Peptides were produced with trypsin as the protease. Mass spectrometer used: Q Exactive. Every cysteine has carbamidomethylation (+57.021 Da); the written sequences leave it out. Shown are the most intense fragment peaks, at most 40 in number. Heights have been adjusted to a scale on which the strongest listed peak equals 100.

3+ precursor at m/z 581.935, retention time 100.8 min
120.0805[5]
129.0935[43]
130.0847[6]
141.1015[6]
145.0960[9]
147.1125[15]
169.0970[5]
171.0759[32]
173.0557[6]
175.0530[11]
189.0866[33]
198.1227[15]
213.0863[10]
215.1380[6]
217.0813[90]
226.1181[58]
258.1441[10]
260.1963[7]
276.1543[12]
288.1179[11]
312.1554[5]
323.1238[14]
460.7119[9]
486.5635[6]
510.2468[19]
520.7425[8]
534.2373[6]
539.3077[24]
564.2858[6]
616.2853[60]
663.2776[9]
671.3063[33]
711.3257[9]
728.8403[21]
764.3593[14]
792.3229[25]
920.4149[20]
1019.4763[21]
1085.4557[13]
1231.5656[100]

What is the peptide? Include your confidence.
TDAPQPDVKEEEEEK, probability 0.99

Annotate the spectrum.
1231.5656  y10
217.0813  b2
616.2853  y10++
226.1181  internal-PQ
671.3063  y11-H2O++
189.0866  a2
792.3229  y6
1019.4763  y8
728.8403  y12++
920.4149  y7
510.2468  y8++
198.1227  internal-PQ-CO
147.1125  y1
764.3593  y13++
276.1543  y2
288.1179  b3
213.0863  internal-PD
258.1441  y2-H2O
663.2776  y5
460.7119  y7++
141.1015  internal-AP-CO
534.2373  y4
130.0847  y1-NH3
312.1554  internal-PDV
169.0970  internal-AP

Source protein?
Calnexin (CANX, P27824), residues 517 to 531.